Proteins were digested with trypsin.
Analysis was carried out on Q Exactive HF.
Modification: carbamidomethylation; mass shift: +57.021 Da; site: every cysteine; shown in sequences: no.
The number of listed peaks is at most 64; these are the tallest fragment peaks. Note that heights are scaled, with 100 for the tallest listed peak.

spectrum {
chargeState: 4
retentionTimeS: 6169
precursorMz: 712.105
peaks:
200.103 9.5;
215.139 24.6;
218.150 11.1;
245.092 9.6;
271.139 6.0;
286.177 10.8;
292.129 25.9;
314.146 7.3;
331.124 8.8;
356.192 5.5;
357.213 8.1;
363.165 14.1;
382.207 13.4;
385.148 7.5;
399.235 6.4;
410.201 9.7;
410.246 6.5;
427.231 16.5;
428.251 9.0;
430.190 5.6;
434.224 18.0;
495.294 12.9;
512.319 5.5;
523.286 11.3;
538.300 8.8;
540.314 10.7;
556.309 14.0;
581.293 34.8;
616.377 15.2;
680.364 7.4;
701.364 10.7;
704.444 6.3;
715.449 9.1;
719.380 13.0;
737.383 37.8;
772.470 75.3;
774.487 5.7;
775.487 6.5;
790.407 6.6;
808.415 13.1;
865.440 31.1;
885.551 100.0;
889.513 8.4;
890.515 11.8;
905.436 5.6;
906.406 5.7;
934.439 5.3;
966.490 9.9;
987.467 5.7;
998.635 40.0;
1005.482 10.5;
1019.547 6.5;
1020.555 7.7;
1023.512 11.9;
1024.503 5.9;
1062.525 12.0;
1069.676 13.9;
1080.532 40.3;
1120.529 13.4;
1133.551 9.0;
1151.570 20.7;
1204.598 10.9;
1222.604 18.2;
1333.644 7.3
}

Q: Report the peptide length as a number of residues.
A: Length: 30 residues.

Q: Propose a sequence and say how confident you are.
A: TIAAAQYASGADVIYQAAGGTGAGVFSEAK
Confidence: very strong
Not ruled out: -

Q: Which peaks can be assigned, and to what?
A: 200.103 AQ internal, 215.139 b_2, 218.150 y_2, 271.139 AAQ internal, 286.177 b_3, 292.129 QY internal, 331.124 SGAD internal, 357.213 b_4, 363.165 AQY internal, 428.251 b_5, 434.224 y_4, 538.300 b_6-H2O, 556.309 b_6, 581.293 y_5, 680.364 y_6, 701.364 b_7-H2O, 719.380 b_7, 737.383 y_7, 790.407 b_8, 808.415 y_8, 865.440 y_9, 966.490 y_10, 1023.512 y_11, 1062.525 y_12-H2O, 1080.532 y_12, 1120.529 b_12, 1133.551 y_13-H2O, 1151.570 y_13, 1204.598 y_14-H2O, 1222.604 y_14, 1333.644 y_15-NH3
Probable co-eluting peptide: LGANAILGVSIAVAR/2 at m/z 712.93, with 356.192 b_4, 427.231 b_5, 540.314 b_6, 616.377 y_6, 715.449 y_7, 772.470 y_8, 885.551 y_9, 998.635 y_10, 1069.676 y_11